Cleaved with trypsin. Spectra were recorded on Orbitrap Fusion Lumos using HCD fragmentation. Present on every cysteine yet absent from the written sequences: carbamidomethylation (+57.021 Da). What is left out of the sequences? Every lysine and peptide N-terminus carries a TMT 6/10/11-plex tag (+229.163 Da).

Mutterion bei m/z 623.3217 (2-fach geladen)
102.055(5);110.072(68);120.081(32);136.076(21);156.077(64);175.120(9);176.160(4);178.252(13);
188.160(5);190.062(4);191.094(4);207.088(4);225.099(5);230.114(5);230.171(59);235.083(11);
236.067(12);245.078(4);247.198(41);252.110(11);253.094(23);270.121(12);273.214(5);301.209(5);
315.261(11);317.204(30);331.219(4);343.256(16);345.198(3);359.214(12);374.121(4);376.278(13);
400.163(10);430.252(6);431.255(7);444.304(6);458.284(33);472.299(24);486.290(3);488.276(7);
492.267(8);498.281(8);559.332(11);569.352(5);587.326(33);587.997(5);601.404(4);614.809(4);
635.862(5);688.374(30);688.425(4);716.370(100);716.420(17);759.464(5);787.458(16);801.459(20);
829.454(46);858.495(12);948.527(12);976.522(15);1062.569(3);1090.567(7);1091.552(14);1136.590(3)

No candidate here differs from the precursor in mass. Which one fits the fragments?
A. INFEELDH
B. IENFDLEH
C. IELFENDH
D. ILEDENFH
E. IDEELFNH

E, sequence IDEELFNH.

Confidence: confident, 99%
Peak annotations: immonium E (102.055) | immonium H (110.072) | immonium F (120.081) | y1 (156.077) | tag ion (230.171) | DE internal (245.078) | y2-18 (252.110) | y2-17 (253.094) | y2 (270.121) | a1 (315.261) | b1 (343.256) | DEE internal (374.121) | y3-17 (400.163) | b2 (458.284) | a3 (559.332) | b3 (587.326) | p-17(2+) (614.809) | a4 (688.374) | b4 (716.370) | a5 (801.459) | b5 (829.454) | a6 (948.527) | b6 (976.522) | a7 (1062.569) | b7 (1090.567)